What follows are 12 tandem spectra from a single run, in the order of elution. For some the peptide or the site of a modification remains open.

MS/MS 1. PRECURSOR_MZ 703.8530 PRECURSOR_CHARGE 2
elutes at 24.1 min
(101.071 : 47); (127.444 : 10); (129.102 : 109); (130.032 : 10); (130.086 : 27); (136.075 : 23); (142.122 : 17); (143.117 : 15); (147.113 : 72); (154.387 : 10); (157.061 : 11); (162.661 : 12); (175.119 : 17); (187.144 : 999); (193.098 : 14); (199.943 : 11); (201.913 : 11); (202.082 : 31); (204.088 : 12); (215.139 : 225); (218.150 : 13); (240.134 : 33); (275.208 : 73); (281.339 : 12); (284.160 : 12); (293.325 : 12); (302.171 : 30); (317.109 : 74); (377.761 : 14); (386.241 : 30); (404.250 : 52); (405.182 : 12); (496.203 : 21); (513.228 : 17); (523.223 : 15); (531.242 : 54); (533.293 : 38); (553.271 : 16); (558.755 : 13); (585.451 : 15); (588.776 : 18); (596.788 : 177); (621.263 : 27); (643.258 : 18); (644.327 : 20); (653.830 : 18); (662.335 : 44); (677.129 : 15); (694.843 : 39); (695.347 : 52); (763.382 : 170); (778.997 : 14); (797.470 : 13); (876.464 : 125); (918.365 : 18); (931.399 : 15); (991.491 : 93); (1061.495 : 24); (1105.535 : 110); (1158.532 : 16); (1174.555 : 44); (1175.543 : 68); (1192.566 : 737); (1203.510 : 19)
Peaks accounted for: y1+ +K at 147.11, y2+ +K at 275.21, y3+ +E at 404.25, y4+ +E at 533.29, y5+ +E at 662.34, y6+ +T at 763.38, y7+ +L at 876.46, y8+ +D at 991.49, y9+ +N at 1105.54, y9++ at 553.27, y10+ +S at 1192.57, y10++ at 596.79, b2+ +TI at 215.14, b3+ +S at 302.17, b5+ +ND at 531.24, b6+ +L at 644.33, y1-H2O+ at 129.10, y1-NH3+ at 130.09, y3-H2O+ at 386.24, y10-H2O+ at 1174.56, y10-NH3+ at 1175.54, b3-H2O+ at 284.16, b5-H2O+ at 513.23, a2+ at 187.14, precursor-H2O++ at 694.84, precursor-NH3++ at 695.35, internal-SN at 202.08, internal-SND at 317.11
ID: TISNDLTEEEKK
Chance of being right: 0.99
Other contenders: none found
Modifications: none
Chemical formula: C58H99N15O25
Mass error: -1.6 ppm
Measured neutral mass: 1405.691 Da
Stretches of unproven order: T1-I2

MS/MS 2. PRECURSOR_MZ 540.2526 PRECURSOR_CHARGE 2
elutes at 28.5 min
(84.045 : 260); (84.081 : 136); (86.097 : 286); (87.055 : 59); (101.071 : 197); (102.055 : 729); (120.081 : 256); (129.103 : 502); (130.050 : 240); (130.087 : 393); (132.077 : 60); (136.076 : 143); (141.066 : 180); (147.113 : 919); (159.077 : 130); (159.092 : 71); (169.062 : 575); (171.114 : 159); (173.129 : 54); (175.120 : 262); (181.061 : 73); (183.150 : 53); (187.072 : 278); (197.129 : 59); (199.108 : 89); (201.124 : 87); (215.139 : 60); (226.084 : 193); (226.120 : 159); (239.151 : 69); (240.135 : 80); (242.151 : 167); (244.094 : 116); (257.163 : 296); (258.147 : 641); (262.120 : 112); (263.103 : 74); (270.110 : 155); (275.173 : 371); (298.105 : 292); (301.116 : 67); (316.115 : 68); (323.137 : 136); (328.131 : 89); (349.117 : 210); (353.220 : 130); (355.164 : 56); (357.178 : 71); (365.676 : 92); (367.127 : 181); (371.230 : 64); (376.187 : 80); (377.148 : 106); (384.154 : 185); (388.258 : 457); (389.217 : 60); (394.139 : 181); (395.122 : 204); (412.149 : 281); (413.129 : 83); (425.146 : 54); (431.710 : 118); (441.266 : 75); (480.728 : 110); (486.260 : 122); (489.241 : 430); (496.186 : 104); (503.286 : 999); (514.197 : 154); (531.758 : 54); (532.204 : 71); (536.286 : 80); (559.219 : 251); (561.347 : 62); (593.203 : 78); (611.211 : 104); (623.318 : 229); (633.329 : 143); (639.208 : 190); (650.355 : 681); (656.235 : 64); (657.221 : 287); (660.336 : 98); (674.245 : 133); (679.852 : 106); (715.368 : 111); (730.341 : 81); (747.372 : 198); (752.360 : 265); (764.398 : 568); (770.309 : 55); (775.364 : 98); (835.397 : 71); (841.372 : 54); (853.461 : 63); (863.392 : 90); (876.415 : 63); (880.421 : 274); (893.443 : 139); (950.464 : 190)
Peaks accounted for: y1+ +K at 147.11, y2+ +Q at 275.17, y3+ +L at 388.26, y4+ +D at 503.29, y5+ +F at 650.36, y6+ +N at 764.40, y7+ +E at 893.44, y8+ +G at 950.46, b2+ +EG at 187.07, b3+ +E at 316.12, y1-H2O+ at 129.10, y1-NH3+ at 130.09, y2-H2O+ at 257.16, y2-NH3+ at 258.15, y3-NH3+ at 371.23, y4-NH3+ at 486.26, y5-NH3+ at 633.33, y6-NH3+ at 747.37, y7-NH3+ at 876.42, b2-H2O+ at 169.06, b3-H2O+ at 298.11, b4-H2O+ at 412.15, b4-NH3+ at 413.13, b5-H2O+ at 559.22, b6-H2O+ at 674.25, a1+ at 102.06, a2+ at 159.08, internal-EN-H2O at 226.08, internal-LQ at 242.15, internal-EN at 244.09, internal-NF at 262.12, internal-FD at 263.10, internal-GEN at 301.12, internal-DLQ at 357.18, internal-FDL at 376.19, internal-NFD at 377.15, E-H2O immonium at 84.05, K-NH3 immonium at 84.08, L/I immonium at 86.10, N immonium at 87.06, Q immonium at 101.07, F immonium at 120.08
ID: EGENFDLQK
Chance of being right: 0.99
Other contenders: none found
Modifications: none
Chemical formula: C46H70N12O18
Mass error: -2.3 ppm
Protein match: Transcription termination factor Rho (rho, A0A2D3LNI0)
Position in protein: 78-86
Taxon: Prevotella intermedia
Measured neutral mass: 1078.491 Da
Stretches of unproven order: none

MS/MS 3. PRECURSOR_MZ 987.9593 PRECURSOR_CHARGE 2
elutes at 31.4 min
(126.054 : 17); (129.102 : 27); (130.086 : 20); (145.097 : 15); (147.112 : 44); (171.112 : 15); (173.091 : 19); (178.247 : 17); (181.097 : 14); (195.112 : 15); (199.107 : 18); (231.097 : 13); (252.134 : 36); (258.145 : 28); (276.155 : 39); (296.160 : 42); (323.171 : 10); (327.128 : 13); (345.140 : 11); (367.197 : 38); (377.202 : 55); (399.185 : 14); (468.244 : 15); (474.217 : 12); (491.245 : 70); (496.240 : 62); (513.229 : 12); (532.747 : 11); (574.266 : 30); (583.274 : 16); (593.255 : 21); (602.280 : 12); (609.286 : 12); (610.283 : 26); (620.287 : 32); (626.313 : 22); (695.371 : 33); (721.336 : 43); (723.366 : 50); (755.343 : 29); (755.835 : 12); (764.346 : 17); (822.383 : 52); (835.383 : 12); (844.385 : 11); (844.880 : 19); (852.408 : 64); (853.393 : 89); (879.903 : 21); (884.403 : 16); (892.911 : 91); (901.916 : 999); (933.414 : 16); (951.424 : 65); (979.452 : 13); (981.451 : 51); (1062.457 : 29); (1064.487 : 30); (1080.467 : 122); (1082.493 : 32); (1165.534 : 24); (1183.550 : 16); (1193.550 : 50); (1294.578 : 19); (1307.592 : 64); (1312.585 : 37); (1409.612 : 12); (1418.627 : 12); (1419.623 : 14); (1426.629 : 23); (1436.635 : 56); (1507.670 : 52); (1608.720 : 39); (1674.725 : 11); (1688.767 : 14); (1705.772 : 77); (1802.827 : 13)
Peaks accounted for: y1+ +K at 147.11, y2+ +E at 276.16, y3+ +T at 377.20, y4+ +N at 491.25, y5+ +E at 620.29, y6+ +T at 721.34, y7+ +T at 822.38, y8+ +E at 951.42, y9+ +E at 1080.47, y10+ +I at 1193.55, y11+ +N at 1307.59, y12+ +E at 1436.64, y13+ +A at 1507.67, y14+ +T at 1608.72, y15+ +P at 1705.77, y15++ at 853.39, y16+ +P at 1802.83, y16++ at 901.92, b2+ +AT at 173.09, b4+ +PP at 367.20, b5+ +T at 468.24, y1-H2O+ at 129.10, y1-NH3+ at 130.09, y2-H2O+ at 258.15, y4-NH3+ at 474.22, y5-H2O+ at 602.28, y8-H2O+ at 933.41, y9-H2O+ at 1062.46, y12-H2O+ at 1418.63, y15-H2O++ at 844.39, y15-NH3++ at 844.88, y16-H2O++ at 892.91, b3-H2O+ at 252.13, a2+ at 145.10, precursor-NH3++ at 979.45, internal-TP-CO at 171.11, internal-TP-H2O at 181.10, internal-PP at 195.11, internal-TP at 199.11, internal-ET at 231.10, internal-TPP at 296.16, internal-TEN-H2O at 327.13, internal-TEN at 345.14, internal-PTAE at 399.19, internal-PPTAE at 496.24, internal-PTAEN at 513.23, internal-PPTAEN at 610.28, internal-PTAENI at 626.31, y12-H2O+ 13C at 1419.62
ID: ATPPTAENIEETTENTEK
Chance of being right: 0.99
Other contenders: none found
Modifications: none
Chemical formula: C81H131N21O36
Mass error: -1.3 ppm
Protein match: Lipoprotein signal peptidase (lspA, A0A2G8I7Q1)
Position in protein: 207-224
Taxon: Prevotella intermedia
Measured neutral mass: 1973.904 Da
Stretches of unproven order: A1-T2

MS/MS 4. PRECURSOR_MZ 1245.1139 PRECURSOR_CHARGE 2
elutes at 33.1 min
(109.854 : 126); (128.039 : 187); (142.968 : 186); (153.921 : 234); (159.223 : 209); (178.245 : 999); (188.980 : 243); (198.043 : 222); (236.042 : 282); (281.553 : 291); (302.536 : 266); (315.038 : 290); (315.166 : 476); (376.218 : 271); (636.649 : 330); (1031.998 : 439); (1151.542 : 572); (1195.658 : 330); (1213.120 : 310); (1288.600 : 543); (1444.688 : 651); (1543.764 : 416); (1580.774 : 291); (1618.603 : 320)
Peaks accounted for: y4+ at 376.22, y12+ at 1151.54, y13+ +H at 1288.60, y15+ +GV at 1444.69, y16+ +V at 1543.76, b4+ at 315.17, b17+ at 1580.77, precursor-CH4SO++ at 1213.12
ID: GGSIINM(+15.99)ASVVGVHGNAGQANYAASK
Chance of being right: 0.90
Other contenders: none found
Modifications: oxidation on M7
Chemical formula: C104H169N33O36S
Mass error: +0.2 ppm
Protein match: 3-oxoacyl-[acyl-carrier-protein] reductase (fabG, A0A0H5BA35)
Position in protein: 135-160
Taxon: Prevotella intermedia
Measured neutral mass: 2488.213 Da
Stretches of unproven order: G1-I4, I5-V10, G12-V13, G15-A17, G18-Y22, A23-K26

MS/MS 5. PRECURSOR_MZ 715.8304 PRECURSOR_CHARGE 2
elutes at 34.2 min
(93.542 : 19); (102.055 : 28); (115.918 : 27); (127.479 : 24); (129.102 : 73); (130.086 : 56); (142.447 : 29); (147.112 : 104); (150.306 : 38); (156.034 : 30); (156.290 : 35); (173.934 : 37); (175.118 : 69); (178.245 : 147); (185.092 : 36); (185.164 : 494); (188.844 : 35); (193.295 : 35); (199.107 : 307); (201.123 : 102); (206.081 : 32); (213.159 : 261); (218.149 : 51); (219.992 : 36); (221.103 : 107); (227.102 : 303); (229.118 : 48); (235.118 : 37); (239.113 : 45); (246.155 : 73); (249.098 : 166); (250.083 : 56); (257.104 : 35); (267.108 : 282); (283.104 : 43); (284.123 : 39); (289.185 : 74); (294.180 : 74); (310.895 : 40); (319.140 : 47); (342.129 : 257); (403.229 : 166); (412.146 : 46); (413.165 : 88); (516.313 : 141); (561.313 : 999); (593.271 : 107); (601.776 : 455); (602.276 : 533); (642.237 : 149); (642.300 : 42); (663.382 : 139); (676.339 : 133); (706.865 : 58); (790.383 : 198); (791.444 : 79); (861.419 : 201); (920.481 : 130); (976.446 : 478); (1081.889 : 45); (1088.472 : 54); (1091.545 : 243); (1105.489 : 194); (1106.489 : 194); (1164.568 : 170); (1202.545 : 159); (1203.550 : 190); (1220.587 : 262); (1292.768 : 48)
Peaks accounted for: y1+ +R at 175.12, y2+ +A at 246.16, y5+ +PAF at 561.31, y6+ +D at 676.34, y7+ +N at 790.38, y8+ +A at 861.42, y9+ +D at 976.45, y10+ +E at 1105.49, y11+ +P at 1202.55, y11++ at 601.78, b2+ +LD at 229.12, a2+ at 201.12, internal-DPA at 284.12, internal-DPE at 342.13, internal-PEDA at 413.17, internal-PEDAND at 642.24, E immonium at 102.06, y11++ 13C at 602.28, y10+ 13C at 1106.49, y11+ 13C at 1203.55
ID: LDPEDANDPAFAR
Chance of being right: 0.99
Other contenders: none found
Modifications: none
Chemical formula: C61H91N17O23
Mass error: -0.8 ppm
Measured neutral mass: 1429.646 Da
Stretches of unproven order: L1-D2, P9-F11

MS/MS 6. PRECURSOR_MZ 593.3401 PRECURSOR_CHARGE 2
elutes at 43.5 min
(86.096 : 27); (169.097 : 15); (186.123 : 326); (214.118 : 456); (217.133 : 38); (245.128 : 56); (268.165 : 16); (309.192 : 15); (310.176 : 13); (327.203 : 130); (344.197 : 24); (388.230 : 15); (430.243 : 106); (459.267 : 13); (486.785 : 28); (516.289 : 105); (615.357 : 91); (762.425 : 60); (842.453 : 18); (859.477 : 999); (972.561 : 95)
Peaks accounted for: no ion series assigned
ID: none found
Measured neutral mass: 1184.666 Da

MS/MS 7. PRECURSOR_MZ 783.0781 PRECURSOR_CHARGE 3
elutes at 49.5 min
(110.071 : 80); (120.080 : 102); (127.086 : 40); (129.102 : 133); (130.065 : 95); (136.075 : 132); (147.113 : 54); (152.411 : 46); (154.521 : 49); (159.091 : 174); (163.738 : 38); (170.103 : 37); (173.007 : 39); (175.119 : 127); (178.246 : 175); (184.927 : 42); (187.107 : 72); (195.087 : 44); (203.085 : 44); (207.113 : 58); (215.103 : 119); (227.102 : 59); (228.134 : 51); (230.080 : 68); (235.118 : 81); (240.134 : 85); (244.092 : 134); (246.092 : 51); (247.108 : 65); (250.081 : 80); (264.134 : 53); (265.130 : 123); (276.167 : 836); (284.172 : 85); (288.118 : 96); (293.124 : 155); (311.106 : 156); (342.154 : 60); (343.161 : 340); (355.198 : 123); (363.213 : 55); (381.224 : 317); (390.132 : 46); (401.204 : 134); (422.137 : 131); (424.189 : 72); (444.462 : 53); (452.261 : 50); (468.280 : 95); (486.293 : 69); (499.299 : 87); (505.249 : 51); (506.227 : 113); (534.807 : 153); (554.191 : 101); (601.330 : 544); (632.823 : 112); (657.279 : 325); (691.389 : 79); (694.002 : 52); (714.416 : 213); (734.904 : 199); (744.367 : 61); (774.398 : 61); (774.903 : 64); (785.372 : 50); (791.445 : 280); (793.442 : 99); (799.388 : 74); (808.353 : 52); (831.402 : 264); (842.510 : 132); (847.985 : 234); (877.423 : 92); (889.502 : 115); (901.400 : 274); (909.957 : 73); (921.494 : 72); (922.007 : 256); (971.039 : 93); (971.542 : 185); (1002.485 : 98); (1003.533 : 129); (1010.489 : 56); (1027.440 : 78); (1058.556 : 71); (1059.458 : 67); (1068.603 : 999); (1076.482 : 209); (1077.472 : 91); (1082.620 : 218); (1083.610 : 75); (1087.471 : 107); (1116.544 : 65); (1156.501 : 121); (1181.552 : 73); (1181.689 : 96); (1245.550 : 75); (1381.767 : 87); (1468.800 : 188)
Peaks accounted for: y1+ +R at 175.12, y2+ +T at 276.17, y5+ +PLD at 601.33, y6+ +L at 714.42, y7+ +K at 842.51, y9+ +PE at 1068.60, y9++ at 534.81, y10+ +I at 1181.69, internal-PEK at 355.20, internal-YM(+15.99)I at 424.19, internal-IPEK at 468.28, internal-DQYM(+15.99) at 554.19, Y immonium at 136.08
ID: IDQYM(+15.99)ILSGEIPEKLPLDTR
Chance of being right: 0.90
Other contenders: none found
Modifications: oxidation on M5
Chemical formula: C104H171N25O34S
Mass error: -0.7 ppm
Measured neutral mass: 2346.212 Da
Stretches of unproven order: I1-E10, P12-E13, P16-D18
Likely interfering peptide: HGFWEPFWSVNMSEYAPHK/3 at m/z 783.69, with y1+ at 147.11, b2+ at 195.09, y2+ at 284.17, b3+ at 342.15, y3+ at 381.22, y4+ at 452.26, b5+ at 657.28, y6+ at 744.37, y7+ at 831.40, b7+ at 901.40, y9+ at 1076.48, b8+ at 1087.47

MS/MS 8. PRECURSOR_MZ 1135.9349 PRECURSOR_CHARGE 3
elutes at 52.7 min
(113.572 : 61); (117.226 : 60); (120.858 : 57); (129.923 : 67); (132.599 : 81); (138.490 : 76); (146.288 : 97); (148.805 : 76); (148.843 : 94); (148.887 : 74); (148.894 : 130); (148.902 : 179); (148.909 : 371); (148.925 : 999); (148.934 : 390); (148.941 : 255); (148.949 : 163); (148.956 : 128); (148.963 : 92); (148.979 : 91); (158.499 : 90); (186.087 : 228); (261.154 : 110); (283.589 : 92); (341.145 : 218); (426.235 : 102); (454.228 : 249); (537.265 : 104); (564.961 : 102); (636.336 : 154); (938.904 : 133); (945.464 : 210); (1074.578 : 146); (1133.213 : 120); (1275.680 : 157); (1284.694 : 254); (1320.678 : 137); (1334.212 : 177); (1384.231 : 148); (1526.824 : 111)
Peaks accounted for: y2+ +NK at 261.15, y8+ at 945.46, y11+ +YVL at 1320.68, y25++ at 1384.23, y28++ +GDL at 1526.82, b2+ +GQ at 186.09, y23-NH3++ at 1275.68
ID: GQPAGDLTVVTAADGKTVYLKYVLSYASYINK
Chance of being right: 0.60
Other contenders: none found
Measured neutral mass: 3404.783 Da

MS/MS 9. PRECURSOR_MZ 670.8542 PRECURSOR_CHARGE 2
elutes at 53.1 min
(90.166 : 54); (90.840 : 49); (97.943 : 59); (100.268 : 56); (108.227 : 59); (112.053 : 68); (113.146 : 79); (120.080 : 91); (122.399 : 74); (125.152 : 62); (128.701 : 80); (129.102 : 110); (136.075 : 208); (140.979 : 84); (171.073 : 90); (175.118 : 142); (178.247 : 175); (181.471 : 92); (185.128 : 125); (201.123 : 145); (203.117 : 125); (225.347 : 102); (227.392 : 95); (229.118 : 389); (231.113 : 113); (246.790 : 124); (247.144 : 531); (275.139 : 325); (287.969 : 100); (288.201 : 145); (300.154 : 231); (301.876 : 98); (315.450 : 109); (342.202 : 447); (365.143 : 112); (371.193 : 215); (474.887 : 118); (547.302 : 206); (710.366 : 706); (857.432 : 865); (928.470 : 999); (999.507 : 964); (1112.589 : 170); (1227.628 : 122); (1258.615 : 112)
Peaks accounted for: y1+ +R at 175.12, y2+ +I at 288.20, y4+ +MQ at 547.30, y5+ +Y at 710.37, y6+ +F at 857.43, y7+ +A at 928.47, y8+ +A at 999.51, y9+ +L at 1112.59, y10+ +D at 1227.63, b2+ +LD at 229.12, b3+ +L at 342.20, a2+ at 201.12, internal-LA at 185.13, internal-DLA at 300.15, internal-DLAA at 371.19, F immonium at 120.08, Y immonium at 136.08
ID: LDLAAFYMQIR
Chance of being right: 0.99
Other contenders: none found
Modifications: none
Chemical formula: C62H97N15O16S
Mass error: -1.5 ppm
Measured neutral mass: 1339.694 Da
Stretches of unproven order: M8-Q9

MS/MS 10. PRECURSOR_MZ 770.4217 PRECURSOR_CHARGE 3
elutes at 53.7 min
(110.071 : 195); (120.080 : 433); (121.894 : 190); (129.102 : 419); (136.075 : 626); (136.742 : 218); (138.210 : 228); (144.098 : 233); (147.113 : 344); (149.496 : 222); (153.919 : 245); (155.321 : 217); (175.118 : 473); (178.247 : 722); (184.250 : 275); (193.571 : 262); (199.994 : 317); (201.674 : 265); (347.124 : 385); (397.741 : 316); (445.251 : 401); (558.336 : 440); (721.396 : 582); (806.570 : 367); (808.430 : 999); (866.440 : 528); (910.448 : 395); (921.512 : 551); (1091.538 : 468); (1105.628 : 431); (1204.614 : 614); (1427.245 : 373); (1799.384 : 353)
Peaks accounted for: y1+ +R at 175.12, y4+ +AAQ at 445.25, y5+ +I at 558.34, y6+ +Y at 721.40, y7+ +S at 808.43, y8+ +L at 921.51, y10+ +LA at 1105.63, b10+ at 1091.54, b11+ +I at 1204.61, Y immonium at 136.08
ID: KLDAINEYGSILALSYIAAQR
Chance of being right: 0.90
Other contenders: none found
Modifications: none
Chemical formula: C104H169N27O32
Mass error: +0.2 ppm
Measured neutral mass: 2308.243 Da
Stretches of unproven order: K1-S10, L12-A13, A18-Q20

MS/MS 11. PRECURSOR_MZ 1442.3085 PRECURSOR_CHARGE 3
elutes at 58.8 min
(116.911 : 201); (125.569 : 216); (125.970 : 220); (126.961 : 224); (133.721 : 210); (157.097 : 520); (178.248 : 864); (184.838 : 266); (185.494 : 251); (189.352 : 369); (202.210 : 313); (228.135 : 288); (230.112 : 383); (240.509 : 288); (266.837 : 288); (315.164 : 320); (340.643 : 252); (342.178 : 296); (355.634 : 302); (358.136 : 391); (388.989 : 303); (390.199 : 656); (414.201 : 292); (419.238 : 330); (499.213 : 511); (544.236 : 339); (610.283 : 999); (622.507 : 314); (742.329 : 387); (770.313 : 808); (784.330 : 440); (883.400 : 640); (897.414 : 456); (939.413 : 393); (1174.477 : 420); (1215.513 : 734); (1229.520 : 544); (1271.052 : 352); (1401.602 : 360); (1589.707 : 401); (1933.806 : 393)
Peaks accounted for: y3+ +NEK at 390.20, y5+ +GY at 610.28, y6+ +C(+57.02) at 770.31, y7+ +L at 883.40, y10+ +SNM at 1215.51, y13+ +FNL at 1589.71, b2+ +VG at 157.10, b3+ +A at 228.14, b4+ +N at 342.18, b6+ +DS at 544.24, y8-NH3++ at 499.21, internal-SQV at 315.16, internal-GAND at 358.14
ID: VGANDSPNSQVDNDNKYW(+15.99)IAQGQAM(+15.99)FNLSNMLC(+57.02)GYNEK
Chance of being right: 0.50
Other contenders: VGANDSPNSQVDNDNKYWIAQGQAM(+15.99)FNLSNM(+15.99)LC(+57.02)GYNEK, 0.30; VGANDSP(+15.99)NSQVDNDNKYWIAQGQAM(+15.99)FNLSNMLC(+57.02)GYNEK, 0.10
Same sequence; the site is what is uncertain.
Protein match: Cell envelope biogenesis protein OmpA (CTI18_04755, A0A2G8IB58)
Position in protein: 95-132
Taxon: Prevotella intermedia
Measured neutral mass: 4323.904 Da

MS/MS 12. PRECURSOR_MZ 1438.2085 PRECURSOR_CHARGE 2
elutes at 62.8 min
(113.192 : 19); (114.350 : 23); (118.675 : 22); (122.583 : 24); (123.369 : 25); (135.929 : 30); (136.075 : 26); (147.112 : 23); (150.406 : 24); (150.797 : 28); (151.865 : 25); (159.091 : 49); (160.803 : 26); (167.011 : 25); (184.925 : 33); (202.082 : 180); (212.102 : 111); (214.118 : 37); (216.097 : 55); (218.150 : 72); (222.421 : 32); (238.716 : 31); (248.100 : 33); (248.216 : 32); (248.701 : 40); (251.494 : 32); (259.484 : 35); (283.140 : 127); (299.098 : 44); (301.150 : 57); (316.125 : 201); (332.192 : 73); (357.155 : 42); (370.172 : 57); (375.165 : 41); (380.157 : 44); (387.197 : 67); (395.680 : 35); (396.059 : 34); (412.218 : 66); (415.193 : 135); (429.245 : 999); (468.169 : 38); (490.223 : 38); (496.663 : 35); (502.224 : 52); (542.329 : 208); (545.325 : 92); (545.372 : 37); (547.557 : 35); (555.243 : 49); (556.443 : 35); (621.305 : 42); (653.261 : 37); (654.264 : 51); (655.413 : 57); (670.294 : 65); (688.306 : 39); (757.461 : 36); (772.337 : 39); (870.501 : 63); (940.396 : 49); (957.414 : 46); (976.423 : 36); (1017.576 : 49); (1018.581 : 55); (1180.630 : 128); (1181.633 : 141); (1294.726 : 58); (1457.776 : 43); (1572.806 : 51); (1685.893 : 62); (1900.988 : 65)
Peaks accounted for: y1+ +K at 147.11, y2+ +A at 218.15, y3+ +N at 332.19, y4+ +P at 429.25, y5+ +L at 542.33, y6+ +L at 655.41, y8+ +NT at 870.50, y9+ +F at 1017.58, y10+ +Y at 1180.63, b2+ +SN at 202.08, b3+ +N at 316.13, b4+ +V at 415.19, b5+ +S at 502.22, b6+ +W at 688.31, y4-NH3+ at 412.22, b3-NH3+ at 299.10, b6-H2O+ at 670.29, b8-H2O+ at 957.41, a4+ at 387.20, internal-PN at 212.10, internal-NV at 214.12, internal-SQ at 216.10, internal-PNA at 283.14, internal-NVS at 301.15, internal-SWT-H2O at 357.16, internal-SWT at 375.17, internal-DYLY at 555.24, Y immonium at 136.08, W immonium at 159.09, y9+ 13C at 1018.58, y10+ 13C at 1181.63
ID: SNNVSWTWSQLDYLYFNTLLPNAK isolated at M+1
Chance of being right: 0.90
Other contenders: none found
Modifications: none
Chemical formula: C134H192N32O39
Measured neutral mass: 2874.402 Da (M+1 peak)
Stretches of unproven order: S1-N2, T7-L14, N17-T18

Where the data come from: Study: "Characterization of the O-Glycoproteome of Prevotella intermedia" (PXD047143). Sample organism: Prevotella intermedia ATCC 25611 = DSM 20706. The sample: strain: ATCC 25611. Digest: trypsin. Data acquired on Orbitrap Fusion Lumos.